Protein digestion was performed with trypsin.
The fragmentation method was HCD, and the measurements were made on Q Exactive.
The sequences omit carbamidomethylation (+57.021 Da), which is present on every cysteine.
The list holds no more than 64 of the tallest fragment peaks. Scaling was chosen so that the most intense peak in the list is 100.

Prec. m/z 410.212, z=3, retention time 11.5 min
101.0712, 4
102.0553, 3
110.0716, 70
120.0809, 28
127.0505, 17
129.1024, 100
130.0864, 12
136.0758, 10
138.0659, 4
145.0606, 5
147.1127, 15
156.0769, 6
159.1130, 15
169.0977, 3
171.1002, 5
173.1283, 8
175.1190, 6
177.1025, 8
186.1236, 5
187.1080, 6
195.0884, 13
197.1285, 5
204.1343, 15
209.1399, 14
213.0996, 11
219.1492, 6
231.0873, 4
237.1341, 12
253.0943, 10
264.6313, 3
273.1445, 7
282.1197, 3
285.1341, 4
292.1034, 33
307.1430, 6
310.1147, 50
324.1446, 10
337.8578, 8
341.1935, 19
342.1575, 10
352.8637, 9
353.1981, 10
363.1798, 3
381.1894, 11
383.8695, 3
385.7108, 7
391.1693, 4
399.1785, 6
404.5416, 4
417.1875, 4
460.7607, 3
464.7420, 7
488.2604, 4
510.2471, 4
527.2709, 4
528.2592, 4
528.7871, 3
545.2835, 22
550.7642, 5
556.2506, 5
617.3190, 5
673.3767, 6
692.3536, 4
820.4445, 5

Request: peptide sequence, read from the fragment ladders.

A precursor at m/z 410.212 with charge 3+ means a neutral mass of 1227.614 Da.

y ladder, starting at 19.018 for water plus a proton, read from the C-terminus:
y1 147.1127: +128.0949 = K
y2 204.1343: +57.0216 = G
y3 341.1935: +137.0592 = H
y4 488.2604: +147.0669 = F
y5 545.2835: +57.0231 = G
y6 673.3767: +128.0932 = K
y7 820.4445: +147.0678 = F
From: last y ion; to: whole peptide (MH+); difference: 408.18 = residues not identified by this step

b ions read from the N-terminal end; the starting point is a proton (1.007):
b? 310.1147: +309.1074 = residues not identified by this step
b? 556.2506: +246.1359 = a gap that could be F + V

Across the two ladders, b 310.1147 to the complement of y 820.4445: 99.07 = V

These steps get as far as (309.1074 Da)VFKGFHGK, leaving the gaps open.

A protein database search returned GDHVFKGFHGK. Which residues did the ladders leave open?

GDH weighs 309.107, for the gap of 309.1074.
The whole peptide comes to 1227.615 Da, against 1227.614 measured.

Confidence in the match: 0.99
Matched peaks:
y1+	147.1127
y2+	204.1343
y3+	341.1935
y3++	171.1002
y4+	488.2604
y5+	545.2835
y5++	273.1445
y6+	673.3767
y7+	820.4445
y9++	528.7871
y9+++	352.8637
b3+	310.1147
b5+	556.2506
y1-H2O+	129.1024
y1-NH3+	130.0864
y2-H2O+	186.1236
y2-NH3+	187.1080
y5-NH3+	528.2592
y5-NH3++	264.6313
b3-H2O+	292.1034
b4-H2O+	391.1693
a2+	145.0606
a3+	282.1197
internal HG	195.0884
internal HV-CO	209.1399
internal HV	237.1341
internal DH	253.0943
internal FH	285.1341
internal GFH	342.1575
internal GFHG	399.1785
Imm-H	110.0716
Imm-F	120.0809
y9+++ isotope	353.1981